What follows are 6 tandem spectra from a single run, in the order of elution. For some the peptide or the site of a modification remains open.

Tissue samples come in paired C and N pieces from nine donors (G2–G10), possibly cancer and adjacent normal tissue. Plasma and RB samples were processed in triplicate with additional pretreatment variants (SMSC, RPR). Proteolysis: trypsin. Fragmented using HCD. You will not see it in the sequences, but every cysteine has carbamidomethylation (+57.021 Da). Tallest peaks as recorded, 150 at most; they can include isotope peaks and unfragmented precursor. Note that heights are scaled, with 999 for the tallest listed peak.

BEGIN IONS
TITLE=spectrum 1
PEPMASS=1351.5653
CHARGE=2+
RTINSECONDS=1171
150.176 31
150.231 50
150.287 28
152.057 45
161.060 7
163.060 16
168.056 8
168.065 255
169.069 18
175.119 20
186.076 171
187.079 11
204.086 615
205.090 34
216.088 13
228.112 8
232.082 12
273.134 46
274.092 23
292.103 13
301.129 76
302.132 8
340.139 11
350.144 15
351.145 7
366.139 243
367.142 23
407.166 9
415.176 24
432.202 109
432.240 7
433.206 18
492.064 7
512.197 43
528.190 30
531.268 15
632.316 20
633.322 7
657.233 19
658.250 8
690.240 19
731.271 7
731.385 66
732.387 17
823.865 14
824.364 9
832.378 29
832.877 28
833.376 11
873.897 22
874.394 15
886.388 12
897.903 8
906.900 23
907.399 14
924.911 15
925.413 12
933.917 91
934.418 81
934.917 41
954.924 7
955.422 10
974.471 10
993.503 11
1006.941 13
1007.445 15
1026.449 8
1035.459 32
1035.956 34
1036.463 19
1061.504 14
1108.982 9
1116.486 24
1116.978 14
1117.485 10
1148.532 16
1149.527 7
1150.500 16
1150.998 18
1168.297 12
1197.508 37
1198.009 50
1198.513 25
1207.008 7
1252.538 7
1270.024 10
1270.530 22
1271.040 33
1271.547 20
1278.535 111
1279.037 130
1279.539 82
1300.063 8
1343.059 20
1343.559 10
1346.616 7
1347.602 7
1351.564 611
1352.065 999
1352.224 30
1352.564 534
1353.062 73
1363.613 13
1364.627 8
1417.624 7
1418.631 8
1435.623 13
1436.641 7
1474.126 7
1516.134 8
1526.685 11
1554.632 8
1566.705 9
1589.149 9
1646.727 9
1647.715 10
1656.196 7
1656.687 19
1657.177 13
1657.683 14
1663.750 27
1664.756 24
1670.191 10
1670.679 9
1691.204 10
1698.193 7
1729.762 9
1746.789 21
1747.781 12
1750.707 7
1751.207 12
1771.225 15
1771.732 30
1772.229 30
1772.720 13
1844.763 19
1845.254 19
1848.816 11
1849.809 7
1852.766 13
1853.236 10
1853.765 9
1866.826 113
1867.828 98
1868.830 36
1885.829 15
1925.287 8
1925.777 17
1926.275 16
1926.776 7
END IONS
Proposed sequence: HYTNSSQDVTVPCR with an N-glycan of about 1038 Da, composition not settled - 90%
Measured neutral mass: 2701.116 Da
Assigned peaks: oxonium HexNAc-2H2O 168.065, oxonium HexNAc-2H2O iso1 169.069, y1 175.119, oxonium HexNAc-H2O 186.076, oxonium HexNAc-H2O iso1 187.079, oxonium HexNAc 204.086, oxonium HexNAc iso1 205.090, a2 273.134, b2 301.129, b2 iso1 302.132, oxonium HexHexNAc 366.139, oxonium HexHexNAc iso1 367.142, y3-NH3 415.176, y3 432.202, y3 iso1 433.206, oxonium HexHexNAcFuc 512.197, oxonium Hex2HexNAc 528.190, y4 531.268, y5 632.316, y5 iso1 633.322, y6 731.385, y6 iso1 732.387, Y0 2+ 832.378, Y0 2+ iso1 832.877, Y0 2+ iso2 833.376, Y1 2+ 933.917, Y1 2+ iso1 934.418, Y1 2+ iso2 934.917, y8 974.471, Y1+Fuc 2+ 1006.941, Y1+Fuc 2+ iso1 1007.445, Y2 2+ 1035.459, Y2 2+ iso1 1035.956, Y2 2+ iso2 1036.463, y9 1061.504, Y3 2+ 1116.486, y10 1148.532, y10 iso1 1149.527, Y4 2+ 1197.508, Y4 2+ iso1 1198.009, Y4 2+ iso2 1198.513, Y5 2+ 1278.535, Y5 2+ iso1 1279.037, Y5 2+ iso2 1279.539, prec 2+ 1351.564, prec 2+ iso1 1352.065, prec 2+ iso2 1352.564, prec 2+ iso3 1353.062, y12 1363.613, y12 iso1 1364.627, y13 1526.685, Y0 1663.750, Y0 iso1 1664.756, Y1 1866.826, Y1 iso1 1867.828, Y1 iso2 1868.830

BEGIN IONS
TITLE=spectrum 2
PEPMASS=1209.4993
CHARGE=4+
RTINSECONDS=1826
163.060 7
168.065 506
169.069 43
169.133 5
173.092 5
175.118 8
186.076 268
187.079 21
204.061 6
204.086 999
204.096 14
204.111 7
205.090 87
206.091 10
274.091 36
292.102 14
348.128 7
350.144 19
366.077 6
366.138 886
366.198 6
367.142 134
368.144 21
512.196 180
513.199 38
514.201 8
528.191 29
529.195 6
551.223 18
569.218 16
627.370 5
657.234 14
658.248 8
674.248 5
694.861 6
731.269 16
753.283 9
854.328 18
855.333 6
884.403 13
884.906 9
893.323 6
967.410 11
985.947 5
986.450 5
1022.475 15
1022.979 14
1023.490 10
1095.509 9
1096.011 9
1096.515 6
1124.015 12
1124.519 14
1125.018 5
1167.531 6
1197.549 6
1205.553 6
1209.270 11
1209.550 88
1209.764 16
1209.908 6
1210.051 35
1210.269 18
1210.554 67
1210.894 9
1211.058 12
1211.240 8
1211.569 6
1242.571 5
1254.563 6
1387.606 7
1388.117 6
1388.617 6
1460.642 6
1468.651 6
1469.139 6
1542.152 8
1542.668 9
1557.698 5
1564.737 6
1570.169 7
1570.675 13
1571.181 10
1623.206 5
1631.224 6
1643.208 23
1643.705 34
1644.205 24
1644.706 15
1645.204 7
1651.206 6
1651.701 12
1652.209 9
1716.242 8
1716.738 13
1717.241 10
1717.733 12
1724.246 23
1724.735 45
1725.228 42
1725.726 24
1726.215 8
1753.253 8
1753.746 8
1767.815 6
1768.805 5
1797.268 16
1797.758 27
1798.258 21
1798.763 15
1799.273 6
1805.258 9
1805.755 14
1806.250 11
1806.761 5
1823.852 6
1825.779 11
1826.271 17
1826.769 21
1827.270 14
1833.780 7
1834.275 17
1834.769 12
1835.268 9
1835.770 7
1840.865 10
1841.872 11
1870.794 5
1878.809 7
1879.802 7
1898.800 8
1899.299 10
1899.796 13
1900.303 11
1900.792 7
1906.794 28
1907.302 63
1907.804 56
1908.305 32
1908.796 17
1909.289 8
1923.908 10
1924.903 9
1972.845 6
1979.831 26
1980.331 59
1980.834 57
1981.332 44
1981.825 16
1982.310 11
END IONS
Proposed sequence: YLPVN[+2993.0787]SSLLTSDCSER with an M+1 precursor - 90%
Mods: an N-glycan of composition HexNAc7Hex7Fuc1NeuAc1 on N5; Intensity explained: 66%; Bonds covered: 3 of 15; Measured neutral mass: 4833.968 Da (M+1 peak)
Assigned peaks: oxonium HexNAc-2H2O 168.065, oxonium HexNAc-2H2O iso1 169.069, oxonium HexNAc-H2O 186.076, oxonium HexNAc-H2O iso1 187.079, oxonium HexNAc 204.086, oxonium HexNAc iso1 205.090, oxonium HexNAc iso2 206.091, oxonium NeuAc-H2O 274.091, oxonium NeuAc 292.102, oxonium HexHexNAc 366.138, oxonium HexHexNAc iso1 367.142, oxonium HexHexNAc iso2 368.144, oxonium HexHexNAcFuc 512.196, oxonium HexHexNAcFuc iso1 513.199, oxonium HexHexNAcFuc iso2 514.201, oxonium Hex2HexNAc 528.191, oxonium Hex2HexNAc iso1 529.195, y4 551.223, oxonium HexHexNAcNeuAc 657.234, y7 854.328, y7 iso1 855.333, y8 967.410, Y1 2+ 1022.475, Y1 2+ iso1 1022.979, Y1 2+ iso2 1023.490, Y2 2+ 1124.015, Y2 2+ iso1 1124.519, Y2 2+ iso2 1125.018

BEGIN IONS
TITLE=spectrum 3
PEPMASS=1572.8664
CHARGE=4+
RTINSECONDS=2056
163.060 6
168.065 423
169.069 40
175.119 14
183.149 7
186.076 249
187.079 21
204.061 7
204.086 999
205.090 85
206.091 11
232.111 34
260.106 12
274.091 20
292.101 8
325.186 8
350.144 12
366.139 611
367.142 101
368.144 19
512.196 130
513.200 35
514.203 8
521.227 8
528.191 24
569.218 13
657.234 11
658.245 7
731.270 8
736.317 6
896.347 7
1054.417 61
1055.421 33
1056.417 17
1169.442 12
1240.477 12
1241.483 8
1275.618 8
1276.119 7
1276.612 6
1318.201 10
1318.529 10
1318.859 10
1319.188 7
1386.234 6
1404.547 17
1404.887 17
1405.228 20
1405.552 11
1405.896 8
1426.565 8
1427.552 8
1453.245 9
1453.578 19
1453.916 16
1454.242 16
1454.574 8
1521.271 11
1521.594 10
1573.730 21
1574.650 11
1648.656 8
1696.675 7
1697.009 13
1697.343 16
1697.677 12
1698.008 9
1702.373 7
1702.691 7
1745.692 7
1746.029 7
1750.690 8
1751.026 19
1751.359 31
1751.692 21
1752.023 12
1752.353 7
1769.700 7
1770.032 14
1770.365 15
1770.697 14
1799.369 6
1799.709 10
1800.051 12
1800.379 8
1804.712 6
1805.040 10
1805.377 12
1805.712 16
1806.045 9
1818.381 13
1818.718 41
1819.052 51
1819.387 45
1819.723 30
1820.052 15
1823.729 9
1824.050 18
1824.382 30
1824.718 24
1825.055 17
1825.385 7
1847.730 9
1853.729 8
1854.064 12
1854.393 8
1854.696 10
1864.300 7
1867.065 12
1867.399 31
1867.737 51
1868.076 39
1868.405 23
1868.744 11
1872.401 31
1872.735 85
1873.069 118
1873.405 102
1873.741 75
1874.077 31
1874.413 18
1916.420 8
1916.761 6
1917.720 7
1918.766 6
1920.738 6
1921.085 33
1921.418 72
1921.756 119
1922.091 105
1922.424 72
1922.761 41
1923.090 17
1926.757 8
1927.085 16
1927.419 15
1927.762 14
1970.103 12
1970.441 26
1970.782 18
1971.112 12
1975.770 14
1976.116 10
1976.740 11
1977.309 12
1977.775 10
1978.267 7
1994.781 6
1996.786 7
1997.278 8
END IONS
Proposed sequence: no confident match
Measured neutral mass: 6287.436 Da

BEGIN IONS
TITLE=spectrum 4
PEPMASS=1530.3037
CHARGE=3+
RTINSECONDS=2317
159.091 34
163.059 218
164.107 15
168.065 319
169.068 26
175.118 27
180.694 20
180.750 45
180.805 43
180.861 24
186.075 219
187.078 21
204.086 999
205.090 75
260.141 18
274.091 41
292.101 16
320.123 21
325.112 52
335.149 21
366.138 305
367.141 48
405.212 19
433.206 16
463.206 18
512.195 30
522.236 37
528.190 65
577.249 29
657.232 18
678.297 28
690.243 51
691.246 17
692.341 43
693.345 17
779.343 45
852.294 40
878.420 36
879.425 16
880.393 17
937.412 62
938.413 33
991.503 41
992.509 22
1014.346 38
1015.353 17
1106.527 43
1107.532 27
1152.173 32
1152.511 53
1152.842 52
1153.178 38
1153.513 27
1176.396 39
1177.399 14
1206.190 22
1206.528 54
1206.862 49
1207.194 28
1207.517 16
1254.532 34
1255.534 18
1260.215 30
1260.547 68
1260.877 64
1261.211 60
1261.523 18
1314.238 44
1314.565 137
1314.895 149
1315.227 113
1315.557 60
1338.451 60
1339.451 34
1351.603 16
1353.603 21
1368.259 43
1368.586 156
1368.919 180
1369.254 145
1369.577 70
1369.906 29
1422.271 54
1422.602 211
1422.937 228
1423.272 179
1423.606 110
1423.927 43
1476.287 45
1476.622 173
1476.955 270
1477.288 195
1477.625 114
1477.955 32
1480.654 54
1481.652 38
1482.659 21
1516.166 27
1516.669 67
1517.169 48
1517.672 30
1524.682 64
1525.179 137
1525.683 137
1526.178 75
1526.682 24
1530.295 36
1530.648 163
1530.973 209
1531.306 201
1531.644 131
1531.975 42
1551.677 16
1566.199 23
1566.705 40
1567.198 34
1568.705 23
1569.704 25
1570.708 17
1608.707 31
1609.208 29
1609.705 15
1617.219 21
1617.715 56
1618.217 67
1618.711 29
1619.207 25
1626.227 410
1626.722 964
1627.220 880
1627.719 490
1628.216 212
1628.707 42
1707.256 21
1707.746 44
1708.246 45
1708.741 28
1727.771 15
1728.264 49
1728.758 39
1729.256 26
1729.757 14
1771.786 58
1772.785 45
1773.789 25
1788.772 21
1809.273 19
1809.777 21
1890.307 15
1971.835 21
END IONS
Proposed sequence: MKFDGLWIDMNEPSSFVNGTTTNQCR carrying about 1541 Da of N-glycan of unsettled composition - 90%
Measured neutral mass: 4587.889 Da
Assigned peaks: W immonium 159.091, oxonium HexNAc-2H2O 168.065, oxonium HexNAc-2H2O iso1 169.068, y1 175.118, oxonium HexNAc-H2O 186.075, oxonium HexNAc-H2O iso1 187.078, oxonium HexNAc 204.086, oxonium HexNAc iso1 205.090, b2 260.141, int. FDG 320.123, y2 335.149, oxonium HexHexNAc 366.138, oxonium HexHexNAc iso1 367.141, int. FDGL 433.206, y3 463.206, b4 522.236, oxonium Hex2HexNAc 528.190, y4 577.249, y5 678.297, b6 692.341, b6 iso1 693.345, y6 779.343, b7 878.420, b7 iso1 879.425, y7 880.393, y8 937.412, y8 iso1 938.413, b8 991.503, b8 iso1 992.509, b9 1106.527, b9 iso1 1107.532, Y2 3+ 1152.173, Y2 3+ iso1 1152.511, Y2 3+ iso2 1152.842, Y2 3+ iso3 1153.178, Y3 3+ 1206.190, Y3 3+ iso1 1206.528, Y3 3+ iso2 1206.862, Y3 3+ iso3 1207.194, Y4 3+ 1260.215, Y4 3+ iso1 1260.547, Y4 3+ iso2 1260.877, Y4 3+ iso3 1261.211, Y5 3+ 1314.238, Y5 3+ iso1 1314.565, Y5 3+ iso2 1314.895, Y5 3+ iso3 1315.227, b11 1351.603, b12 1480.654, b12 iso1 1481.652, b12 iso2 1482.659, Y0 2+ 1524.682, Y0 2+ iso1 1525.179, Y0 2+ iso2 1525.683, Y0 2+ iso3 1526.178, prec 3+ 1530.295, y14-NH3 1551.677, y14 1568.705, y14 iso1 1569.704, y14 iso2 1570.708, Y1 2+ 1626.227, Y1 2+ iso1 1626.722, Y1 2+ iso2 1627.220, Y1 2+ iso3 1627.719, Y2 2+ 1727.771, Y2 2+ iso1 1728.264, Y2 2+ iso2 1728.758, Y2 2+ iso3 1729.256

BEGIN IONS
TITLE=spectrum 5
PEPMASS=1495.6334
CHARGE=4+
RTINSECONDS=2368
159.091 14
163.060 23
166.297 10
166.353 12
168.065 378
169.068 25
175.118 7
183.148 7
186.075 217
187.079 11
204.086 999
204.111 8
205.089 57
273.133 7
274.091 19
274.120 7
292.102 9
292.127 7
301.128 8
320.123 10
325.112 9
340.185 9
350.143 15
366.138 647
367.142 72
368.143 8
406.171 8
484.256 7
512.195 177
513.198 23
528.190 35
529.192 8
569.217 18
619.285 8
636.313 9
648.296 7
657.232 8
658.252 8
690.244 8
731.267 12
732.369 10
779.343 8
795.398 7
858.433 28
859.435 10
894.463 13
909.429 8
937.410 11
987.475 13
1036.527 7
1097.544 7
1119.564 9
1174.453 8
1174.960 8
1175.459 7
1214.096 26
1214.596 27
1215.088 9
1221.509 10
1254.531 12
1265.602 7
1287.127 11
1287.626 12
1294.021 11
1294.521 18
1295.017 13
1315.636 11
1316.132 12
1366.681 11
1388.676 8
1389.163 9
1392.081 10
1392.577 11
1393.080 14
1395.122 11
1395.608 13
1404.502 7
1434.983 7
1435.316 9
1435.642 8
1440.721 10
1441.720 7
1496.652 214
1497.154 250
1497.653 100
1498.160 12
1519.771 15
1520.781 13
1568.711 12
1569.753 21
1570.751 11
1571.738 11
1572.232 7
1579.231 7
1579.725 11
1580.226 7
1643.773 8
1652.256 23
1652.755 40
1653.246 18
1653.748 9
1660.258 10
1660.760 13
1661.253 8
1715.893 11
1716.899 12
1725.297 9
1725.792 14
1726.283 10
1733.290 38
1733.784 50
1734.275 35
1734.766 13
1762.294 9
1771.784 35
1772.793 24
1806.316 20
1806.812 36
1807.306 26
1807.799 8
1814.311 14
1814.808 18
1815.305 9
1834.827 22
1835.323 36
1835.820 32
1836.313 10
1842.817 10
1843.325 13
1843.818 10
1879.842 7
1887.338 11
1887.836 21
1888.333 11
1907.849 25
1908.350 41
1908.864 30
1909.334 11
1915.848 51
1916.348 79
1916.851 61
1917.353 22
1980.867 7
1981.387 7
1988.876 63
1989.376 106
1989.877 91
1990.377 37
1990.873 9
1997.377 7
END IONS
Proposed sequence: no confident match
Measured neutral mass: 5978.504 Da

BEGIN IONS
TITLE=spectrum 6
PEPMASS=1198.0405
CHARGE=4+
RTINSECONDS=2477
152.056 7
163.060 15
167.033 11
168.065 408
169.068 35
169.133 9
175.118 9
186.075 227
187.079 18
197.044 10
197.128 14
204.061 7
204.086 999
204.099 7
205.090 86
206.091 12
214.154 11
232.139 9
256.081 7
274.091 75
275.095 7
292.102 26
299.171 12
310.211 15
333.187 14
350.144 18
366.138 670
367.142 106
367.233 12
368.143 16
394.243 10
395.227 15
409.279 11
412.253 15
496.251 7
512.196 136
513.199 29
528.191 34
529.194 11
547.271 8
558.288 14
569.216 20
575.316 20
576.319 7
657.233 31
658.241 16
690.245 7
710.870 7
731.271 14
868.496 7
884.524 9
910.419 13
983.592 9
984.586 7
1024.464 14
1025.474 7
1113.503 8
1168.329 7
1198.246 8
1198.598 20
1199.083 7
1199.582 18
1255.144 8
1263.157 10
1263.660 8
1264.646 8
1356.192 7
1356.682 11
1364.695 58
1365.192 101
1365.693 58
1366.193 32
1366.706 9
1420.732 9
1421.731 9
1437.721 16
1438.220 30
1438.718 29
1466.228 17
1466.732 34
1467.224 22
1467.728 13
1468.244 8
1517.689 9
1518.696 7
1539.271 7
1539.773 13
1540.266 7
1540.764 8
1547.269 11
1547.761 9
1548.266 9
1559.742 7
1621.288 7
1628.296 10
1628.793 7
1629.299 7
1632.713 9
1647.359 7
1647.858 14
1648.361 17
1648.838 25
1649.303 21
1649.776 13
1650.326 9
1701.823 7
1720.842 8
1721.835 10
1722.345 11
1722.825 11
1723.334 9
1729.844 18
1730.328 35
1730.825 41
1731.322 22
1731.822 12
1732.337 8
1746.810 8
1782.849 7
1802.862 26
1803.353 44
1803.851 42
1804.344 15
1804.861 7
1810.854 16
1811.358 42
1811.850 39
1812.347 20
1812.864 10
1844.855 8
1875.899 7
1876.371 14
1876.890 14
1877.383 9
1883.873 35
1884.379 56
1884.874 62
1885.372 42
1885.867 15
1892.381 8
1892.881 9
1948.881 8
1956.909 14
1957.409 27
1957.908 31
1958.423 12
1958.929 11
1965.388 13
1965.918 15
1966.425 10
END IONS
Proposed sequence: none found
Measured neutral mass: 4788.133 Da